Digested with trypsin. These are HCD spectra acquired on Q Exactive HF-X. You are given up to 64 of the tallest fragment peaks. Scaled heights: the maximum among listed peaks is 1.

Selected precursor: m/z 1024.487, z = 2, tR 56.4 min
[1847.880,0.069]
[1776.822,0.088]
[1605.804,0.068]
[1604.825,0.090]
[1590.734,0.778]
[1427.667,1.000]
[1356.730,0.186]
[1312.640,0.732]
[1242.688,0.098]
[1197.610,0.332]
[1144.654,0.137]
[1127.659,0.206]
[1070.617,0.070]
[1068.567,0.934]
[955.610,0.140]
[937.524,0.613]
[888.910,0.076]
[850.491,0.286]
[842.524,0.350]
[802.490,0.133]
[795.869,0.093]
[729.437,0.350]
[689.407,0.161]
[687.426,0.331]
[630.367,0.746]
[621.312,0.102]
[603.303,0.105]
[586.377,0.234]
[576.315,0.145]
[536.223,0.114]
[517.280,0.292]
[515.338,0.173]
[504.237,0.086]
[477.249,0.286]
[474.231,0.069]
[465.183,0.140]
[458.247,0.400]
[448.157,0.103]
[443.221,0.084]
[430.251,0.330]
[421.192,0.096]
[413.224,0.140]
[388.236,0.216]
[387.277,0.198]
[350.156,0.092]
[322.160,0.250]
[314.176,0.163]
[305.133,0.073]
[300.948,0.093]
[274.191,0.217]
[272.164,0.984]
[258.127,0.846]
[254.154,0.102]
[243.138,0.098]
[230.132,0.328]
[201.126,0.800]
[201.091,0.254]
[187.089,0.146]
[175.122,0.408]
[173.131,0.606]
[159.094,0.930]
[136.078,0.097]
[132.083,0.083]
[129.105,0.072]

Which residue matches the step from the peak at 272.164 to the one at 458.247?
Subtraction gives 186.083, which matches the residue mass of tryptophan (W) (186.079).

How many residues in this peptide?
It has 17 residues.

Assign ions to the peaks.
175.122 -> y(1) +R, 274.191 -> y(2) +V, 387.277 -> y(3) +L, 515.338 -> y(4) +Q, 586.377 -> y(5) +A, 687.426 -> y(6) +T, 850.491 -> y(7) +Y, 937.524 -> y(8) +S, 1068.567 -> y(9) +M, 1197.610 -> y(10) +E, 1312.640 -> y(11) +N(deam), 1427.667 -> y(12) +D, 1590.734 -> y(13) +Y, 795.869 -> y(13)²⁺, 1776.822 -> y(14) +W, 888.910 -> y(14)²⁺, 201.126 -> b(2) +TV, 272.164 -> b(3) +A, 458.247 -> b(4) +W, 621.312 -> b(5) +Y, 254.154 -> b(3)-H2O, 603.303 -> b(5)-H2O, 173.131 -> a(2), 430.251 -> a(4), 230.132 -> int. AW-CO, 258.127 -> int. AW, 322.160 -> int. WY-CO, 350.156 -> int. WY, 421.192 -> int. AWY, 465.183 -> int. WYD, 536.223 -> int. AWYD, 136.078 -> imm Y, 159.094 -> imm W

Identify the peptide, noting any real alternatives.
TVAWYDN(deam)EMSYTAQLVR (high, 99%)